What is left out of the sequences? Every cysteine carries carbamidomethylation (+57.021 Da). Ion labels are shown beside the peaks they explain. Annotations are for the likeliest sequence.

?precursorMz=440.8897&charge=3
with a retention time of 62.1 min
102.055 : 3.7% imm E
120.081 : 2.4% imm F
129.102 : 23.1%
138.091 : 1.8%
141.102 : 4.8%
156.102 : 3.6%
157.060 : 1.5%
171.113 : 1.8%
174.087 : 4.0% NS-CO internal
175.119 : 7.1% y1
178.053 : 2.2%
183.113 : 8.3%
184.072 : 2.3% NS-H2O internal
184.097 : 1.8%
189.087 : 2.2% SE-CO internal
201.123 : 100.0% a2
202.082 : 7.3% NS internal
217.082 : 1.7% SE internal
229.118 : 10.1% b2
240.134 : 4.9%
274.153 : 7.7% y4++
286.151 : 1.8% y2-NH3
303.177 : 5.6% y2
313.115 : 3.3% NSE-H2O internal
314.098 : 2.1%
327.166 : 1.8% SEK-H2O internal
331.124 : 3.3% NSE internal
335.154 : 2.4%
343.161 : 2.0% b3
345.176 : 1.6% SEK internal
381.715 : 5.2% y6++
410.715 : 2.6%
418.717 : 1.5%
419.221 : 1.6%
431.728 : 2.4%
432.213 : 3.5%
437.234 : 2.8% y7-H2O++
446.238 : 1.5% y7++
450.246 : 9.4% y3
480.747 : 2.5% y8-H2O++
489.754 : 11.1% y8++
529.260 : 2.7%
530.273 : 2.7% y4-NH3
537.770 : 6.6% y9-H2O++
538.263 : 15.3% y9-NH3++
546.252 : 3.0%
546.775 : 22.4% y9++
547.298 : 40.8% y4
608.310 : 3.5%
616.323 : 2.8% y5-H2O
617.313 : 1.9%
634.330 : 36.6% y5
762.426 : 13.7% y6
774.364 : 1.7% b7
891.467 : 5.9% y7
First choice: DLNSEKSPFQR, probability 99%
Mods: none
Formula: C56H89N17O20
Precursor mass error: +0.2 ppm
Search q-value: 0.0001
Observed mass: 1319.647 Da
Residues whose order the peaks leave open: D1-L2

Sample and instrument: Sample organism: Arabidopsis thaliana. The sample: strain: Col-0; material: flower buds. Proteins were proteolysed with trypsin. The experiment used Q Exactive as its mass spectrometer.